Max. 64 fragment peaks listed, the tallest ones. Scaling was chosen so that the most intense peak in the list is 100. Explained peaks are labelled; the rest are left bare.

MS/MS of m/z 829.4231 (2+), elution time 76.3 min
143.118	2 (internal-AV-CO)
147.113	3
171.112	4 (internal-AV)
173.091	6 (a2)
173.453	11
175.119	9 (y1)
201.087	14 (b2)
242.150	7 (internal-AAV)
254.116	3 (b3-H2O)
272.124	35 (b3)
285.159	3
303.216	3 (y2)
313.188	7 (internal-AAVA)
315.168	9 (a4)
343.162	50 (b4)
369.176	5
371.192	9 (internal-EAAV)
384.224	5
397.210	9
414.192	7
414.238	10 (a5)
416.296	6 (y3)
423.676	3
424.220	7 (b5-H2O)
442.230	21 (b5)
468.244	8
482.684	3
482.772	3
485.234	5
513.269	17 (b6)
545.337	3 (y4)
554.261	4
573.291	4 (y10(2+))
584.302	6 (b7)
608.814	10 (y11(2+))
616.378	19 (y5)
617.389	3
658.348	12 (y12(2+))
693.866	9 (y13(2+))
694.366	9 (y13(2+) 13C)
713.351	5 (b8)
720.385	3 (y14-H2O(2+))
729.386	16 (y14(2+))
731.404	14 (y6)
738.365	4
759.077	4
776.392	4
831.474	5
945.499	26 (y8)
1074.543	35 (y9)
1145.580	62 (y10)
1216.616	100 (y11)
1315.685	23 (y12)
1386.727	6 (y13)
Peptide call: AEAAVAAEDVDAELKR
P(correct): 0.99
Alternative assignments: n/a
Molecular formula: C69H116N20O27 | Monoisotopic mass: 1656.8319 Da | Matched intensity: 87% | Cleavages seen: 13 of 15 | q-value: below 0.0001 | Order not fixed by the main ion series: A1-E2, D9-V10

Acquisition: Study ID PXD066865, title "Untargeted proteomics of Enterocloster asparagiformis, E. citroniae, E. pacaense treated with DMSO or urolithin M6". Sample conditions: material: cell lysate; treatment: vehicle (DMSO); time: 4 h. Digestion of the proteins employed trypsin. These spectra were measured on Orbitrap Fusion.